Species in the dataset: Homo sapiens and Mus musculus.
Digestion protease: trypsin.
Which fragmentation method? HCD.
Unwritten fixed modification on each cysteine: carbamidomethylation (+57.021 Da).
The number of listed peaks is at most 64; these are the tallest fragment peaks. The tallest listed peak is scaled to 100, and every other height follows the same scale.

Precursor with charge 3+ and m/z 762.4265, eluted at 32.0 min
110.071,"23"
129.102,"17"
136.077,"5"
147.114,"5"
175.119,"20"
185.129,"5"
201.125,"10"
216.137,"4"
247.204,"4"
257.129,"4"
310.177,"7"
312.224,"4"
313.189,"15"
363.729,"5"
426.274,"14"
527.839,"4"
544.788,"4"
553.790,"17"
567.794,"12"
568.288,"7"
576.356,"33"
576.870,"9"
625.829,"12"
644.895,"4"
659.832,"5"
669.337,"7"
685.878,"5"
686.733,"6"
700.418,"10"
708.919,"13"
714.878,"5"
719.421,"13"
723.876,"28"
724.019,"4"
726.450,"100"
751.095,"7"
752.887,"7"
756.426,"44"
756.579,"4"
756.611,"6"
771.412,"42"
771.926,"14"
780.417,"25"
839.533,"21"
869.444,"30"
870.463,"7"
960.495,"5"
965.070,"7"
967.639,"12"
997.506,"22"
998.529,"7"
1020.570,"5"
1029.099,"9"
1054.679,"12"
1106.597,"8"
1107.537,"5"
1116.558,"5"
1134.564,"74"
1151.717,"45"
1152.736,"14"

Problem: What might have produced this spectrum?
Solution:
* EVQQIRDQHPSKIPVIIER (0.99)

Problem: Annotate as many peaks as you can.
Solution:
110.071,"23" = imm. H
129.102,"17" = unknown
136.077,"5" = unknown
147.114,"5" = unknown
175.119,"20" = y_1+
185.129,"5" = unknown
201.125,"10" = a_2+
216.137,"4" = unknown
247.204,"4" = unknown
257.129,"4" = unknown
310.177,"7" = unknown
312.224,"4" = unknown
313.189,"15" = int(PSK)
363.729,"5" = y_6++
426.274,"14" = int(PSKI)
527.839,"4" = y_9++
544.788,"4" = unknown
553.790,"17" = unknown
567.794,"12" = b_9++
568.288,"7" = unknown
576.356,"33" = y_10++
576.870,"9" = unknown
625.829,"12" = unknown
644.895,"4" = y_11++
659.832,"5" = b_11++
669.337,"7" = unknown
685.878,"5" = unknown
686.733,"6" = unknown
700.418,"10" = y_12-NH3++
708.919,"13" = y_12++
714.878,"5" = b_12-H2O++
719.421,"13" = unknown
723.876,"28" = b_12++
724.019,"4" = unknown
726.450,"100" = y_6+
751.095,"7" = unknown
752.887,"7" = unknown
756.426,"44" = precursor-H2O+++
756.579,"4" = unknown
756.611,"6" = unknown
771.412,"42" = b_13-H2O++
771.926,"14" = unknown
780.417,"25" = b_13++
839.533,"21" = y_7+
869.444,"30" = b_7+
870.463,"7" = unknown
960.495,"5" = unknown
965.070,"7" = y_16++
967.639,"12" = y_8+
997.506,"22" = b_8+
998.529,"7" = unknown
1020.570,"5" = y_17-NH3++
1029.099,"9" = y_17++
1054.679,"12" = y_9+
1106.597,"8" = unknown
1107.537,"5" = unknown
1116.558,"5" = b_9-H2O+
1134.564,"74" = b_9+
1151.717,"45" = y_10+
1152.736,"14" = unknown

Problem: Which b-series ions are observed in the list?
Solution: b7, b8, b9, b11, b12 and b13.

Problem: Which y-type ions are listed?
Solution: y1, y6, y7, y8, y9, y10, y11, y12, y16 and y17.

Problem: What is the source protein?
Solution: Microtubule-associated protein 1 light chain 3 alpha (MAP1LC3A, Q9H492, Homo sapiens), residues 19 to 37.